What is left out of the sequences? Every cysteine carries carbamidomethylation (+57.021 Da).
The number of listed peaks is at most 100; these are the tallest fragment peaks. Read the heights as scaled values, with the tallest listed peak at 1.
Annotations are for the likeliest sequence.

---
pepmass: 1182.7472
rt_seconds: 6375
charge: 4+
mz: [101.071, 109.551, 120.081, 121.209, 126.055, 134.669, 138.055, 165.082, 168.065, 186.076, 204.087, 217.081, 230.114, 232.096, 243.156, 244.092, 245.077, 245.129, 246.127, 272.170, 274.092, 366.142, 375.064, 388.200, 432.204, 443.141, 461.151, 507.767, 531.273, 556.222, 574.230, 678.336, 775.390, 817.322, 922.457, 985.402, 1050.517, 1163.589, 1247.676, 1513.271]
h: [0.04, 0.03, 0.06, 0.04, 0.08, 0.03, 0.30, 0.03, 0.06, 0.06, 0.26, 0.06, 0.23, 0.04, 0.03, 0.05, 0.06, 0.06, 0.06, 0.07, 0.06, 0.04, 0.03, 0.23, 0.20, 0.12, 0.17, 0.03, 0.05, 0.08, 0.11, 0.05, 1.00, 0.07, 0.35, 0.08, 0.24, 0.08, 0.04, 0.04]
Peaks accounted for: y2 at 272.170; y3 at 432.204; y4 at 531.273; y5 at 678.336; y6 at 775.390; y6²⁺ at 388.200; y7 at 922.457; y8 at 1050.517; y9 at 1163.589; b2 at 245.077; b4 at 461.151; b5 at 574.230; b7 at 817.322; b9 at 985.402; b4-H2O at 443.141; b5-H2O at 556.222; a2 at 217.081; QD internal at 244.092; FP internal at 245.129; immonium Q at 101.071; immonium F at 120.081
Leading candidate: DEDTLQDPAPLECGQGFSQQENGHCMDTNECIQFPFVCPR as its M+1 isotope
P(correct): 80%

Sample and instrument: The origin of the sample is Homo sapiens. Experimental condition: material: cerebrospinal fluid; method: label-free nanoLC-MS/MS, Q Exactive DDA Top12. Fragmentation = HCD.